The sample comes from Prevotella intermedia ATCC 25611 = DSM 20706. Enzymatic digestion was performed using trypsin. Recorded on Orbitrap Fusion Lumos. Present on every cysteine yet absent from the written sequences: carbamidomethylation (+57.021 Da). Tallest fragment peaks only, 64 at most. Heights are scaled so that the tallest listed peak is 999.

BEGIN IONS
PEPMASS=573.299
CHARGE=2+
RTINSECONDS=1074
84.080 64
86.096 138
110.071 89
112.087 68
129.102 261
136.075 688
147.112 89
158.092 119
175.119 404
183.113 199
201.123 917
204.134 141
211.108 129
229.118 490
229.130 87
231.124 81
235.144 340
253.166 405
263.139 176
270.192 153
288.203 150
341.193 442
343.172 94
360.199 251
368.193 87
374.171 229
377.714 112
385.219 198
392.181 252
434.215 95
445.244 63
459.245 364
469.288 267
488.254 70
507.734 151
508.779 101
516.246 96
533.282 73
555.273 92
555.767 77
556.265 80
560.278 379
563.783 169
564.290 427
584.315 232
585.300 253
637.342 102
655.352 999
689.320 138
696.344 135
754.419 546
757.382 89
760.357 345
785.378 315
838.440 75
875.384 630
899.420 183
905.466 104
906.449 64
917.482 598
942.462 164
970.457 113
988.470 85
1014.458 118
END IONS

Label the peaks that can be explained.
y(1)+ +K at 147.112; y(2)+ +G at 204.134; y(3)+ +H at 341.193; y(4)+ +K at 469.288; y(5)+ +D at 584.315; y(6)+ +A at 655.352; y(7)+ +V at 754.419; y(7)++ at 377.714; y(8)+ +Y at 917.482; y(8)++ at 459.245; y(9)++ +V at 508.779; b(2)+ +EV at 229.118; b(3)+ +Y at 392.181; b(8)+ at 942.462; y(1)-H2O+ at 129.102; y(6)-H2O+ at 637.342; b(2)-H2O+ at 211.108; b(3)-H2O+ at 374.171; a(2)+ at 201.123; p-H2O++ at 564.290; int(VY-CO) at 235.144; int(VY) at 263.139; imm(K-NH3) at 84.080; imm(H) at 110.071; imm(Y) at 136.075

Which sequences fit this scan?
EVYVADKHGK 99%
Probably co-isolated: LRDAEAENAR [z=2] - y(1)+ at 175.119; b(2)+ at 270.192; y(3)+ at 360.199; b(3)+ at 385.219; y(5)+ at 560.278; b(5)+ at 585.300; y(6)+ at 689.320; y(7)+ at 760.357; b(7)+ at 785.378; y(8)+ at 875.384; b(8)+ at 899.420; b(9)+ at 970.457